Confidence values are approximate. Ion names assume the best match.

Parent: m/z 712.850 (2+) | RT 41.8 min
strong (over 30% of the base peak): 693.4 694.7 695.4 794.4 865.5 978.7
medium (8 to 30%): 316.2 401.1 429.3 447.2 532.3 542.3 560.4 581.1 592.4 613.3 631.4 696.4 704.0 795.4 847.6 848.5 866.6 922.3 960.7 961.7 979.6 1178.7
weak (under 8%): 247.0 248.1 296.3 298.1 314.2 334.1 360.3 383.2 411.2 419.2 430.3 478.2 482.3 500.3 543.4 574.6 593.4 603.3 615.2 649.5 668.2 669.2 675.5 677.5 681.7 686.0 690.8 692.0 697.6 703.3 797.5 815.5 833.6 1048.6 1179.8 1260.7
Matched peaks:
478.2 → y4+
592.4 → y5+ +N
693.4 → y6+ +T
794.4 → y7+ +T
865.5 → y8+ +A
978.7 → y9+ +L
1178.7 → y11+ +SI
247.0 → b2+ +MD
334.1 → b3+ +S
447.2 → b4+ +I
560.4 → b5+ +L
631.4 → b6+ +A
833.6 → b8+ +TT
1048.6 → b10+ +NT
360.3 → y3-NH3+
675.5 → y6-H2O+
316.2 → b3-H2O+
429.3 → b4-H2O+
542.3 → b5-H2O+
613.3 → b6-H2O+
815.5 → b8-H2O+
1260.7 → b12-H2O+
419.2 → a4+
532.3 → a5+
603.3 → a6+
704.0 → precursor-H2O++
543.4 → b5-H2O+ isotope
593.4 → y5+ isotope
795.4 → y7+ isotope
866.6 → y8+ isotope
979.6 → y9+ isotope
1179.8 → y11+ isotope
Assignment: MDSILATTNTETK (99%)
Modifications: none
Chemical formula: C58H101N15O24S
Monoisotopic mass: 1423.6865 Da
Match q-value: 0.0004
Protein: TraX protein (SAMN02745229_00449, A0A1M5SZR5)
Species: Butyrivibrio fibrisolvens
Observed mass: 1423.685 Da
Stretches of unproven order: M1-D2, E11-K13

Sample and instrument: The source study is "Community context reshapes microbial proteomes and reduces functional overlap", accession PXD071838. The sample was digested using trypsin. Fragmentation mode: CID. Fragment tolerance: 0.5 m/z.